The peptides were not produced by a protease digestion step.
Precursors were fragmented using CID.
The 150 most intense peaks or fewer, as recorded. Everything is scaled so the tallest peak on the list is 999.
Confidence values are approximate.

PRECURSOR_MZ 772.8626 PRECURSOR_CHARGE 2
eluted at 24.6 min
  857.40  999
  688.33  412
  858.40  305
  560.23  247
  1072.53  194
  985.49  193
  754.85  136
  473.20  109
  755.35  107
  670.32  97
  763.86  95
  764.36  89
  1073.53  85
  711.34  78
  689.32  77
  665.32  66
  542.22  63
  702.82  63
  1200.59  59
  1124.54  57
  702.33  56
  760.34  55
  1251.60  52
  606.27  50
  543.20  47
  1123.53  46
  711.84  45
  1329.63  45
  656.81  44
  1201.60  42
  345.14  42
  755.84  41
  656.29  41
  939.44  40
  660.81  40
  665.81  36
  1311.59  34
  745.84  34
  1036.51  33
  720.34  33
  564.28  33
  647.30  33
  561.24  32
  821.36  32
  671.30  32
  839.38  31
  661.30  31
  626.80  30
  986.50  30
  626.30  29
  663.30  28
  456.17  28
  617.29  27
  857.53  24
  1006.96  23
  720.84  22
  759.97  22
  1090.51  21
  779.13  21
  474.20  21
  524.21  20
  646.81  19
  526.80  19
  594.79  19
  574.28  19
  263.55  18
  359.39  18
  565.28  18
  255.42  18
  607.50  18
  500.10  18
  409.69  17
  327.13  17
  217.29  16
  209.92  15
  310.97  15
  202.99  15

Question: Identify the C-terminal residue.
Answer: Serine [S].

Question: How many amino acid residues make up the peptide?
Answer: It has 16 residues.

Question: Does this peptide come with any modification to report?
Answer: No reportable modification.

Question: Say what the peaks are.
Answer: y7 606.27; y8 663.30; y9 760.34; y10 857.40; y11 985.49; y12 1072.53; y13 1200.59; y14 1329.63; y14(2+) 665.32; b3 345.14; b4 473.20; b5 560.23; b6 688.33; b9 939.44; b10 1036.51; b11 1123.53; b13 1251.60; b13(2+) 626.30; b15(2+) 720.34; y10-H2O 839.38; y14-NH3(2+) 656.81; b3-H2O 327.13; b4-NH3 456.17; b5-H2O 542.22; b5-NH3 543.20; b6-H2O 670.32; b6-NH3 671.30; b13-H2O(2+) 617.29; b14-H2O(2+) 660.81; b15-H2O(2+) 711.34; p-H2O(2+) 763.86; b4 M+1 474.20; b5 M+1 561.24; b13(2+) M+1 626.80; b14-H2O(2+) M+1 661.30; y14(2+) M+1 665.81; b15-H2O(2+) M+1 711.84; p-H2O(2+) M+1 764.36; y10 M+1 858.40; y11 M+1 986.50; y12 M+1 1073.53; b11 M+1 1124.54

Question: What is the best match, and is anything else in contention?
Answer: SQEQSKPPGPSGASTS [99%]

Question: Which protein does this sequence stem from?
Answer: Myeloid cell nuclear differentiation antigen (MNDA, P41218), residues 152 to 167.